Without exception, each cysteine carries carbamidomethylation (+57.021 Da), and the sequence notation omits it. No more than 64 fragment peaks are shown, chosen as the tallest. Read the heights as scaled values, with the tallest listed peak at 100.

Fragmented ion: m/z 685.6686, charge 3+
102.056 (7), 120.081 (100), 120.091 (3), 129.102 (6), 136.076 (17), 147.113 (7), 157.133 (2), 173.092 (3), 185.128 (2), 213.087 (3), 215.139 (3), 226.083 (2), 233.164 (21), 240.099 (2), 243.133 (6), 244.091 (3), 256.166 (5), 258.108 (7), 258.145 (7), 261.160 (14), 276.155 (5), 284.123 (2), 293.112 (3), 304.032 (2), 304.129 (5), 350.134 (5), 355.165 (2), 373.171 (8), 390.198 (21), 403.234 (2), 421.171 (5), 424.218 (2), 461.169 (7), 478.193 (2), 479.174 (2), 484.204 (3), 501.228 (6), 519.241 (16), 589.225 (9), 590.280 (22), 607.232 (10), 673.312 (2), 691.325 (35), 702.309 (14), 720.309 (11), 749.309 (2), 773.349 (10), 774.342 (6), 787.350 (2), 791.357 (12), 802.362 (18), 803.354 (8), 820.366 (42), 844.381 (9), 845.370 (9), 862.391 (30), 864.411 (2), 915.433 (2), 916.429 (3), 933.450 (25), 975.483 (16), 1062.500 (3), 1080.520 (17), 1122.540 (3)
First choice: EGYEQIAAIFLETAENEK
Conf.: secure, 99%
Chemical formula: C91H139N21O33
Error: -0.2 ppm
Matched intensity: 92%
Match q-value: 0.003
Source protein: Rubrerythrin (TDSAC_0428, A0A2R4VZC8)
Location: 36-53
Organism: Thermodesulfobium acidiphilum
Observed mass: 2053.984 Da
Order not shown by the fragments: E1-Y3, I6-A7
Annotation:
102.056,a1
120.081,imm(F)
129.102,y1-H2O
136.076,imm(Y)
147.113,y1
157.133,int(IA-CO)
173.092,int(TA)
185.128,int(IA)
215.139,int(LE-CO)
226.083,int(EN-H2O)
233.164,int(IF-CO)
240.099,int(EQ-H2O)
243.133,int(LE)
244.091,int(EN)
256.166,int(IAA)
258.108,int(EQ)
258.145,y2-H2O
261.160,int(IF)
276.155,y2
293.112,int(YE)
350.134,b3
373.171,y3-NH3
390.198,y3
403.234,int(AAIF)
421.171,int(YEQ)
461.169,b4-H2O
478.193,int(GYEQ)
479.174,b4
501.228,y4-H2O
519.241,y4
589.225,b5-H2O
590.280,y5
607.232,b5
673.312,y6-H2O
691.325,y6
702.309,b6-H2O
773.349,b7-H2O
791.357,b7
802.362,y7-H2O
820.366,y7
844.381,b8-H2O
845.370,b8-NH3
862.391,b8
915.433,y8-H2O
916.429,y8-NH3
933.450,y8
975.483,b9
1062.500,y9-H2O
1080.520,y9
1122.540,b10

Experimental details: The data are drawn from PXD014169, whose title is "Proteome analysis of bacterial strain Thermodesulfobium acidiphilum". Sample species: Thermodesulfobium acidiphilum. Recorded for this sample: run type: fraction series; strain: 3127-1; material: cells; extract: tryptic peptides, SCX fractionated. Protease: trypsin. The mass spectrometer used was Q Exactive, with HCD as the fragmentation method.